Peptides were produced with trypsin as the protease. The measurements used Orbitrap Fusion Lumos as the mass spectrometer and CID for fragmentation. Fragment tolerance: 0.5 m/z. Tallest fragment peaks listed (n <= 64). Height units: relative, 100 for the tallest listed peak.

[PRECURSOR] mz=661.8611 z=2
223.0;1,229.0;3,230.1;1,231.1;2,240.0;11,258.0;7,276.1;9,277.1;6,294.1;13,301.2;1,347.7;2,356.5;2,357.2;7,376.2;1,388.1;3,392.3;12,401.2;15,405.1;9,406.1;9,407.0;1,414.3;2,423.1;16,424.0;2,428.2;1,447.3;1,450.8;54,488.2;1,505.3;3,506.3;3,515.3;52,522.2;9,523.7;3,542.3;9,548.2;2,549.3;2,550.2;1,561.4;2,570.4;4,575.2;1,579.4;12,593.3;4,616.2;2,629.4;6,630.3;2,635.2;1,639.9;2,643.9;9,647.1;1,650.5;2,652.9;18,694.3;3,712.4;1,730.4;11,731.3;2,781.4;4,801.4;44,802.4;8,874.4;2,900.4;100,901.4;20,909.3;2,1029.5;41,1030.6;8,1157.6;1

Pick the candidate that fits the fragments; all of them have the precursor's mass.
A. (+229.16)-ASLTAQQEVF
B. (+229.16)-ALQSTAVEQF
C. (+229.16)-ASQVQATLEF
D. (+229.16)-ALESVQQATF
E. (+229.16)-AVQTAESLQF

Option B: (+229.16)-ALQSTAVEQF. Matched b and y ions stand at 6 for A, 16 for B, 3 for C, 5 for D and 7 for E.

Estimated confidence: secure, 99%
Annotated peaks: [(294.1, "y2+"), (423.1, "y3+"), (522.2, "y4+"), (593.3, "y5+"), (694.3, "y6+"), (781.4, "y7+"), (414.3, "b2+"), (542.3, "b3+"), (629.4, "b4+"), (730.4, "b5+"), (801.4, "b6+"), (900.4, "b7+"), (1029.5, "b8+"), (1157.6, "b9+"), (276.1, "y2-H2O+"), (405.1, "y3-H2O+"), (505.3, "y4-NH3+"), (652.9, "prec-H2O++"), (424.0, "y3+ 13C"), (630.3, "b4+ 13C"), (731.3, "b5+ 13C"), (802.4, "b6+ 13C"), (901.4, "b7+ 13C"), (1030.6, "b8+ 13C")]